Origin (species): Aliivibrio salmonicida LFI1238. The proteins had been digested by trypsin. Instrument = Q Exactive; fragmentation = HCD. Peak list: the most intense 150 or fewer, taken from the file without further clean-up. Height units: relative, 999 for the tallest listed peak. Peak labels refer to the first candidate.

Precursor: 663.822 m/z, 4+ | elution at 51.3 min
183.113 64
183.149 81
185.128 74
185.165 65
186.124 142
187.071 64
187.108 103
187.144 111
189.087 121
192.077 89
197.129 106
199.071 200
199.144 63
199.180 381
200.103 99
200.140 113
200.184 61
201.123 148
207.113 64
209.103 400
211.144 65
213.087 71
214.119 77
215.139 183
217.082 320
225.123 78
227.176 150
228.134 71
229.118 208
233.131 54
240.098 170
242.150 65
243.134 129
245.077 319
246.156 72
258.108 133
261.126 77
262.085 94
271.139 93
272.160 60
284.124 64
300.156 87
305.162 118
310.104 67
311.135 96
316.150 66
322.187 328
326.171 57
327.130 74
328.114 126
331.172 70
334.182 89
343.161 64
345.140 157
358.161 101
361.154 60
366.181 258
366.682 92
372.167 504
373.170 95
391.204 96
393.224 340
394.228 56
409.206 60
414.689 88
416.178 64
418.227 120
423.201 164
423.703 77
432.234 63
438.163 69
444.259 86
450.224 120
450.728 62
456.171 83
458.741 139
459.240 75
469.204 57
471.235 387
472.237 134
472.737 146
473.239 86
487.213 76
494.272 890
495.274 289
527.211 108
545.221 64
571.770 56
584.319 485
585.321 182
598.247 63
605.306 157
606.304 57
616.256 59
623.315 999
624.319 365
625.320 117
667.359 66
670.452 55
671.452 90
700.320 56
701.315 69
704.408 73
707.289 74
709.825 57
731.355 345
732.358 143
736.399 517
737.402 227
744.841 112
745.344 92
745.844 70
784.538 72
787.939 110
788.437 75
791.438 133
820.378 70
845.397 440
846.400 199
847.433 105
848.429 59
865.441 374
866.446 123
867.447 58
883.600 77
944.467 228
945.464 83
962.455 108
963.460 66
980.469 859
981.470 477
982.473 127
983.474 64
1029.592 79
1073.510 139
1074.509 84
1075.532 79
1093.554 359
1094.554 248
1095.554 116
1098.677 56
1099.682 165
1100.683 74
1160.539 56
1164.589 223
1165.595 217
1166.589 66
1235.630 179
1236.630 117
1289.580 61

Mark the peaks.
y2 at 322.187, y3 at 393.224, y4 at 494.272, y5 at 623.315, y6 at 736.399, y7 at 865.441, y8 at 980.469, y9 at 1093.554, y10 at 1164.589, y11 at 1235.630, b2 at 209.103, b3 at 372.167, b4 at 471.235, b5 at 584.319, b6 at 731.355, b6(2+) at 366.181, b7 at 845.397, b7(2+) at 423.201, b8 at 944.467, b8(2+) at 472.737, b9 at 1073.510, b10 at 1160.539, b11 at 1289.580, b13(2+) at 744.841, y2-17 at 305.162, y5-18 at 605.306, y7-18 at 847.433, y8-18 at 962.455, y9-18 at 1075.532, b6-64 at 667.359, b7-17(2+) at 414.689, b10-18(2+) at 571.770, b12-18(2+) at 700.320, int(AI) at 185.128, int(NV-28) at 186.124, int(ES-28) at 189.087, int(ES-18) at 199.071, int(QA) at 200.103, int(VE-28) at 201.123, int(NV) at 214.119, int(EL-28) at 215.139, int(ES) at 217.082, int(EL-18) at 225.123, int(VE) at 229.118, int(LM[Oxidation]-28) at 233.131, int(EQ-18) at 240.098, int(EL) at 243.134, int(DE) at 245.077, int(EQ) at 258.108, int(LM[Oxidation]) at 261.126, int(M[Oxidation]N) at 262.085, int(QAA) at 271.139, int(AID) at 300.156, int(VES) at 316.150, int(SEQ-18) at 327.130, int(NVE) at 343.161, int(SEQ) at 345.140, int(IDE) at 358.161, int(M[Oxidation]NV) at 361.154, int(SEQA) at 416.178, b6(2+)+i at 366.682, b3+i at 373.170, y3+i at 394.228, b7(2+)+i at 423.703, b4+i at 472.237, b8(2+)+i at 473.239, y4+i at 495.274, b5+i at 585.321, y5-18+i at 606.304, y5+i at 624.319, y5+2i at 625.320, b6+i at 732.358, y6+i at 737.402, b13(2+)+i at 745.344, b13(2+)+2i at 745.844, b7+i at 846.400, y7-18+i at 848.429, y7+i at 866.446, y7+2i at 867.447, b8+i at 945.464, y8-18+i at 963.460, y8+i at 981.470, y8+2i at 982.473, y8+3i at 983.474, b9+i at 1074.509, y9+i at 1094.554, y9+2i at 1095.554, y10+i at 1165.595, y10+2i at 1166.589, y11+i at 1236.630

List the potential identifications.
AHYVLM[Oxidation]NVESEQAAIDELETAFR - near certain, 99%